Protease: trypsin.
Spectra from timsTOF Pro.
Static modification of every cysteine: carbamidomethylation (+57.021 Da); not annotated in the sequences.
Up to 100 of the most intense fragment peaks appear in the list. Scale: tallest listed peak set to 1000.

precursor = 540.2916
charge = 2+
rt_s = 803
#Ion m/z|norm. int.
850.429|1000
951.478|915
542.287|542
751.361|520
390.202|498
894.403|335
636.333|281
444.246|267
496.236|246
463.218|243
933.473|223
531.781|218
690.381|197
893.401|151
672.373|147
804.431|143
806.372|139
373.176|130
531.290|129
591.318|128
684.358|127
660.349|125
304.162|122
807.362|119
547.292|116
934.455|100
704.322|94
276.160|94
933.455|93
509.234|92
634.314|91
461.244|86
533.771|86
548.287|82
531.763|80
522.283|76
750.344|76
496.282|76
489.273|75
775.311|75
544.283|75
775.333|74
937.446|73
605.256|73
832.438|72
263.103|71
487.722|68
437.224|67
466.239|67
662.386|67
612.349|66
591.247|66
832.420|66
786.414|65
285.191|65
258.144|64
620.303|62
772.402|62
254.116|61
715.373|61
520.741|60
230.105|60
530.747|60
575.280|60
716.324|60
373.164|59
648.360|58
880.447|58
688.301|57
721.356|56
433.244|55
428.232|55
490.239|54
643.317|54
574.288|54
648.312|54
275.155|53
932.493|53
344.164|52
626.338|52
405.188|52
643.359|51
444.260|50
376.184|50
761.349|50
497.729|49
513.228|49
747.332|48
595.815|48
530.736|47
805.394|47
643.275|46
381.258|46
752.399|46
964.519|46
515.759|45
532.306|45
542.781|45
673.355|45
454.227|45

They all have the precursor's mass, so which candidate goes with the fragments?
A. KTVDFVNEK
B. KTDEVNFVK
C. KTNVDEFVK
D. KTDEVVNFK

A, i.e. KTVDFVNEK. The matched b and y ions number 13 for A, 4 for B, 5 for C and 4 for D.

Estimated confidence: high, 99%
Fragment assignments: 258.14 [y2-H2O], 263.10 [int. DF], 276.16 [y2], 373.18 [y3-NH3], 376.18 [y6 2+], 390.20 [y3], 444.25 [b4], 461.24 [int. VDFV], 463.22 [int. TVDF], 489.27 [y4], 531.29 [precursor-H2O 2+], 531.78 [precursor-NH3 2+], 574.29 [b5-NH3], 591.32 [b5], 636.33 [y5], 662.39 [a6], 672.37 [b6-H2O], 673.36 [b6-NH3], 690.38 [b6], 751.36 [y6], 786.41 [b7-H2O], 804.43 [b7], 832.42 [y7-H2O], 850.43 [y7], 933.47 [b8], 934.46 [y8-NH3], 951.48 [y8]